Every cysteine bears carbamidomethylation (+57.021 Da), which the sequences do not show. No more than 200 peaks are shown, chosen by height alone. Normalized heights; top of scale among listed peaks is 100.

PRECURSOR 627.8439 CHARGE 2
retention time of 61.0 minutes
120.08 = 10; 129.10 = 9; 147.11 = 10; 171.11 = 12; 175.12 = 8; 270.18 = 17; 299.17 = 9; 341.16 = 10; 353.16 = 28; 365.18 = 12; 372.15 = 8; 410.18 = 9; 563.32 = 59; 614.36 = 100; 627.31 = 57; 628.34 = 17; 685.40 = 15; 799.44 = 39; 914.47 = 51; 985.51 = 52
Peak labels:
171.11: b2
175.12: y1
270.18: b3
299.17: y6-NH3++
372.15: int. ADNA
614.36: y6
685.40: y7
799.44: y8
914.47: y9
985.51: y10
Peptide call: LGVADNAPISAAR [secure, 99%]
Chemical formula: C53H91N17O18 | Matched intensity: 58% | Cleavages seen: 7 of 12 | Organism: Chlamydomonas reinhardtii | Order not fixed by the main ion series: L1-G2, P8-A12

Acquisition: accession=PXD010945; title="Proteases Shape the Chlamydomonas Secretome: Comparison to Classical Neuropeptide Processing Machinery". Sample origin: Chlamydomonas reinhardtii. Conditions of this sample: material: soluble secretome of mating gametes; extract: SDS-PAGE gel slice, tryptic digest. Enzyme used for proteolysis: trypsin. The experiment used Orbitrap Fusion as its mass spectrometer.